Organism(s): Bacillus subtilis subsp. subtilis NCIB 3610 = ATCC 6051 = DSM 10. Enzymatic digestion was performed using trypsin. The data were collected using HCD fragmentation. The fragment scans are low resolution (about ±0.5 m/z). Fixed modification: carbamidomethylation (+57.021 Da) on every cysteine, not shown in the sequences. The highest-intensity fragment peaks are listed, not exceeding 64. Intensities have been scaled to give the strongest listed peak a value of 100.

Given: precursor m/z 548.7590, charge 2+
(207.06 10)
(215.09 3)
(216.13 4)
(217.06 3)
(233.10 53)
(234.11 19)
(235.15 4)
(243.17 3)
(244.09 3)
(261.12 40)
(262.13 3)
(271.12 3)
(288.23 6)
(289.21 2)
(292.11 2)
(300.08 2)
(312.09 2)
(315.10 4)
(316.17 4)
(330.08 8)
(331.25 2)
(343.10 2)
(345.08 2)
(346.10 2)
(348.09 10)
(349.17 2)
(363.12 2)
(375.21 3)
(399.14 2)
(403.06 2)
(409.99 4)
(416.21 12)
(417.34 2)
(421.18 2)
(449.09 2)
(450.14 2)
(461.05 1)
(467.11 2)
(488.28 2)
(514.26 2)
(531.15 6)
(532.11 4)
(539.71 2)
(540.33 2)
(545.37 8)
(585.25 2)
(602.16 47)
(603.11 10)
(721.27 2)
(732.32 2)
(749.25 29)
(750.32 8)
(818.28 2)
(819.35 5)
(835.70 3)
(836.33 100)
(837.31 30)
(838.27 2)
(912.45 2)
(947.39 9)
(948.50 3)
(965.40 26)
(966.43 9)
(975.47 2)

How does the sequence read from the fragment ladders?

The precursor m/z of 548.7590 at charge 2+ translates to a neutral mass of 1095.503 Da.

Here is the y series, read from the C-terminus and starting from water plus a proton (19.018):
y2 288.23: +269.21 = a gap consistent with L/I + R
y3 416.21: +127.98 = K/Q
y4 545.37: +129.16 = E
y5 602.16: +56.79 = G
y6 749.25: +147.09 = F
y7 836.33: +87.08 = S
y8 965.40: +129.07 = E
Remainder from the last y ion to MH+: 131.11 = M

b series, read from the N-terminus, starting from a proton (1.007):
b2 261.12: +260.11 = a gap consistent with E + M, or F + L/I, or L/I + M(+15.99), or P + Y
b3 348.09: +86.97 = S

Reading, N- to C-terminus: MESFGE(K/Q)[269.21] (unresolved stretches are given as masses).

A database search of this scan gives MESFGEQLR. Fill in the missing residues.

The gap of 269.21 is LR, calculated 269.185.
Calculated mass 1095.502 Da; observed 1095.503 Da.

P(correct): 0.99
Annotated peaks: 233.10 -> a2 | 243.17 -> b2-H2O | 261.12 -> b2 | 271.12 -> y2-NH3 | 288.23 -> y2 | 330.08 -> b3-H2O | 348.09 -> b3 | 375.21 -> y6++ | 399.14 -> y3-NH3 | 416.21 -> y3 | 417.34 -> y3 iso1 | 545.37 -> y4 | 602.16 -> y5 | 603.11 -> y5 iso1 | 749.25 -> y6 | 750.32 -> y6 iso1 | 818.28 -> y7-H2O | 819.35 -> y7-NH3 | 836.33 -> y7 | 837.31 -> y7 iso1 | 947.39 -> y8-H2O | 965.40 -> y8 | 966.43 -> y8 iso1